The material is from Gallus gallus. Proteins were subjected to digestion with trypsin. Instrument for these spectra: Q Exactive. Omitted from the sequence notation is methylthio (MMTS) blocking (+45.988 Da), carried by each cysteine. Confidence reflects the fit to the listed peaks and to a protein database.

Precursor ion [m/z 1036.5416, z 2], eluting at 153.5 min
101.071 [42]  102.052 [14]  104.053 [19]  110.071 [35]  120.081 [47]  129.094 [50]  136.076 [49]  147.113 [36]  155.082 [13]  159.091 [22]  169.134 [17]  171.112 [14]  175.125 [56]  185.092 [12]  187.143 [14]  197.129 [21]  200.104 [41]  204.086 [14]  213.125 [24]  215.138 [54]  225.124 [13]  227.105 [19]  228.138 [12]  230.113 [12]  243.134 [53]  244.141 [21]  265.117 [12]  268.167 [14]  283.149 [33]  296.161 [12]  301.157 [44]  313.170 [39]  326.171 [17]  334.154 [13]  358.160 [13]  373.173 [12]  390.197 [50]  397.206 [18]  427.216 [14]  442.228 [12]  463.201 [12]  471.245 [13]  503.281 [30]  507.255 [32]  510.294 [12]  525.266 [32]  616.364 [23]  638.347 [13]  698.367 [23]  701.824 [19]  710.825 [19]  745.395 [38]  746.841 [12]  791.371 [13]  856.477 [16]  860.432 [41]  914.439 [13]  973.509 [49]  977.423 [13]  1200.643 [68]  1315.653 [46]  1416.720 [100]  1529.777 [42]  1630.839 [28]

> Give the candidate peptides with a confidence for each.
ELAQTLTDGGILDELINEK (confidence 99%)

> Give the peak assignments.
y13+ 1416.720, y11+ 1200.643, a2+ 215.138, b2+ 243.134, y3+ 390.197, y8+ 973.509, y12+ 1315.653, y14+ 1529.777, Q immonium 101.071, y7+ 860.432, internal AQ 200.104, y6+ 745.395, y1+ 147.113, b5-H2O+ 525.266, y4+ 503.281, y15+ 1630.839, y5+ 616.364, internal GI 171.112, b2-H2O+ 225.124, internal ILDE 471.245, b6-H2O+ 638.347, internal LDE 358.160, b3-H2O+ 296.161, b4+ 442.228, internal QT 230.113, y3-NH3+ 373.173

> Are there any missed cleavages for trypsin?
No site was missed.

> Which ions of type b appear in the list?
b2 and b4.

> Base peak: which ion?
m/z 1416.720 is due to y13+, that is, the last 13 residues (TDGGILDELINEK), charge 1+.

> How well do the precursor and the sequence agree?
The m/z should be 1036.5415 in theory, so the error is +0.1 ppm.